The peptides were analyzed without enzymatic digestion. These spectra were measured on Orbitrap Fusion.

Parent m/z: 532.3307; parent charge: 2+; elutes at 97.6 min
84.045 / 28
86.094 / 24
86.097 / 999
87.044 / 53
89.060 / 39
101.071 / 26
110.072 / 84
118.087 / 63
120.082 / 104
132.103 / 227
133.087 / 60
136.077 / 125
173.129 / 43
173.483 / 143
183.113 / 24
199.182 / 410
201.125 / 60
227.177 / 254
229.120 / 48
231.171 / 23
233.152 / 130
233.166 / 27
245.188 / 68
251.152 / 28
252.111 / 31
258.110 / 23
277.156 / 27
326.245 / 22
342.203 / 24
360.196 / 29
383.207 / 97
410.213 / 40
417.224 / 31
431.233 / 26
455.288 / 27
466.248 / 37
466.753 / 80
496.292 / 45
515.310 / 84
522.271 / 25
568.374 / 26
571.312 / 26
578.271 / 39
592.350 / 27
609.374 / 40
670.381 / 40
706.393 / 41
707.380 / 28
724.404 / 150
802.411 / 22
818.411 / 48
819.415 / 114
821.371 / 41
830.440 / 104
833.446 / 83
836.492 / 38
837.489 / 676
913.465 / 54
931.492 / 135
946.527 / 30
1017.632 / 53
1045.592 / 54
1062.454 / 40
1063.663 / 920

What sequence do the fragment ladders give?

Neutral mass 1062.647 Da (precursor m/z 532.3307, 2+).

Start at 19.018 (water plus a proton) and follow the y series from the C-terminus:
y1 132.103: +113.085 = L/I
y3 383.207: +251.104 = a gap (could be H + N, in either order)
y4 496.292: +113.085 = L/I
y5 609.374: +113.082 = L/I
y6 724.404: +115.030 = D
y7 837.489: +113.085 = L/I
MH+ - last y ion: 226.17 = tentatively L/I + L/I

Take a proton (1.007) as the start and read the b series from the N-terminus:
b2 227.177: +226.170 = tentatively L/I + L/I
b4 455.288: +228.111 = a gap (could be D + L/I, or E + V, or M + P, in either order)
b5 568.374: +113.086 = L/I

So far the sequence reads <226.170>LDLL<251.104>L, with masses in place of the unread parts. Each L may be isoleucine.

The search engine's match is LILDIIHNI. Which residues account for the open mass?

LI accounts for the 226.170 gap (calc. 226.168).
HN accounts for the 251.104 gap (calc. 251.102).
The peptide's calculated mass is 1062.644 Da.

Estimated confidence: very high
Annotated peaks: 132.103 = y1 +I, 383.207 = y3 +HN, 496.292 = y4 +I, 609.374 = y5 +I, 724.404 = y6 +D, 837.489 = y7 +L, 227.177 = b2 +LI, 455.288 = b4 +LD, 568.374 = b5 +I, 229.120 = y2-NH3, 592.350 = y5-NH3, 706.393 = y6-H2O, 707.380 = y6-NH3, 199.182 = a2, 1063.663 = p, 251.152 = internal-IH, 252.111 = internal-HN, 342.203 = internal-ILD, 86.097 = imm(L/I), 110.072 = imm(H)